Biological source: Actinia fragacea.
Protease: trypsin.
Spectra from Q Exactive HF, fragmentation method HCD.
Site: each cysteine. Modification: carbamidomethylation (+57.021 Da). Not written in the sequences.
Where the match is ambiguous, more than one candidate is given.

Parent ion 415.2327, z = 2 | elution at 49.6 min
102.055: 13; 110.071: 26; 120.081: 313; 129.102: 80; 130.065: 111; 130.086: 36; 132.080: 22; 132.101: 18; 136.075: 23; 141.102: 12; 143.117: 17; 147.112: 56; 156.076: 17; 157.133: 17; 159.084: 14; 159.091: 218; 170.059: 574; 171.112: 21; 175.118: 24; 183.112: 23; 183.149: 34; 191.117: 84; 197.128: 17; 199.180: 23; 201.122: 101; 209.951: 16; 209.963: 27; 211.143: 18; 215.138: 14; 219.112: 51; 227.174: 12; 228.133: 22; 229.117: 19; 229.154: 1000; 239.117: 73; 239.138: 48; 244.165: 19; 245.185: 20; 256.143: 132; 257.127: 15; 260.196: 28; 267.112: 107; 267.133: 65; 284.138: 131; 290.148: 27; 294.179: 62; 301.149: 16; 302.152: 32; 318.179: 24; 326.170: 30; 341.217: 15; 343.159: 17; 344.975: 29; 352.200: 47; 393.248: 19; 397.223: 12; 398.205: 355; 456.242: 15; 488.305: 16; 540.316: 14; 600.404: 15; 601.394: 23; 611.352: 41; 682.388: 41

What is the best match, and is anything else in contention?
  FAAFVFK - confident, 99%

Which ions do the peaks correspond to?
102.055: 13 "unknown"; 110.071: 26 "unknown"; 120.081: 313 "immonium F"; 129.102: 80 "y1-H2O"; 130.065: 111 "unknown"; 130.086: 36 "y1-NH3"; 132.080: 22 "unknown"; 132.101: 18 "unknown"; 136.075: 23 "unknown"; 141.102: 12 "unknown"; 143.117: 17 "unknown"; 147.112: 56 "y1"; 156.076: 17 "unknown"; 157.133: 17 "unknown"; 159.084: 14 "unknown"; 159.091: 218 "unknown"; 170.059: 574 "unknown"; 171.112: 21 "unknown"; 175.118: 24 "unknown"; 183.112: 23 "unknown"; 183.149: 34 "unknown"; 191.117: 84 "a2"; 197.128: 17 "unknown"; 199.180: 23 "unknown"; 201.122: 101 "unknown"; 209.951: 16 "unknown"; 209.963: 27 "unknown"; 211.143: 18 "unknown"; 215.138: 14 "unknown"; 219.112: 51 "b2"; 227.174: 12 "unknown"; 228.133: 22 "unknown"; 229.117: 19 "unknown"; 229.154: 1000 "unknown"; 239.117: 73 "unknown"; 239.138: 48 "unknown"; 244.165: 19 "unknown"; 245.185: 20 "unknown"; 256.143: 132 "unknown"; 257.127: 15 "unknown"; 260.196: 28 "unknown"; 267.112: 107 "unknown"; 267.133: 65 "unknown"; 284.138: 131 "unknown"; 290.148: 27 "b3"; 294.179: 62 "y2"; 301.149: 16 "unknown"; 302.152: 32 "unknown"; 318.179: 24 "unknown"; 326.170: 30 "unknown"; 341.217: 15 "unknown"; 343.159: 17 "unknown"; 344.975: 29 "unknown"; 352.200: 47 "unknown"; 393.248: 19 "y3"; 397.223: 12 "unknown"; 398.205: 355 "unknown"; 456.242: 15 "unknown"; 488.305: 16 "unknown"; 540.316: 14 "y4"; 600.404: 15 "unknown"; 601.394: 23 "unknown"; 611.352: 41 "y5"; 682.388: 41 "y6"

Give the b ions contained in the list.
b2 and b3.